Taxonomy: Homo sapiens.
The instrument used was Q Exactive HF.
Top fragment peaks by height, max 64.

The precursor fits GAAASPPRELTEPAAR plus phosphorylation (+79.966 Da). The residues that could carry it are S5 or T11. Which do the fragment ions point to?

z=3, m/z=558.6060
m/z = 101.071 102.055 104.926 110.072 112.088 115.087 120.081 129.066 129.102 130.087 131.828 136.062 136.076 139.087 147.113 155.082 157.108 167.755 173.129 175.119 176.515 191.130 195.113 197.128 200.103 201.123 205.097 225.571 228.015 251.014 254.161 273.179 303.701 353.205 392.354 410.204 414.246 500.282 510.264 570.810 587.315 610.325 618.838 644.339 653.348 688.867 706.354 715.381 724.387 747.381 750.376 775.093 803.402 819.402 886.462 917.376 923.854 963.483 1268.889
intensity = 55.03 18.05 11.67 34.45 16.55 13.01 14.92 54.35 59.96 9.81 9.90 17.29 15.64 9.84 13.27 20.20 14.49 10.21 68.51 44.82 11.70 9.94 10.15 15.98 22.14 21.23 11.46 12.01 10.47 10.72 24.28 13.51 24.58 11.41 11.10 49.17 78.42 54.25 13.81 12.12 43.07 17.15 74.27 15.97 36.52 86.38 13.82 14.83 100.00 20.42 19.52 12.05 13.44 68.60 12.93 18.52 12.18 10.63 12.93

y11++ at 618.838, y6+ at 644.339 and b9+ at 917.376 will fit S5 but will not fit T11. Site: S5. Peptide: GAAAS(ph)PPRELTEPAAR.

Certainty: 99%
Peak identities: a2+ at 101.071, immonium E at 102.055, immonium R-NH3 at 112.088, b2+ at 129.066, y1-H2O+ at 157.108, y1+ at 175.119, internal PP at 195.113, b3+ at 200.103, internal PR at 254.161, b9-H3PO4++ at 410.204, y4+ at 414.246, internal RELT at 500.282, y11-NH3++ at 610.325, y11++ at 618.838, y6+ at 644.339, y12-H3PO4++ at 653.348, y13-H3PO4++ at 688.867, y14-H3PO4++ at 724.387, b9-H3PO4+ at 819.402, y8+ at 886.462, b9+ at 917.376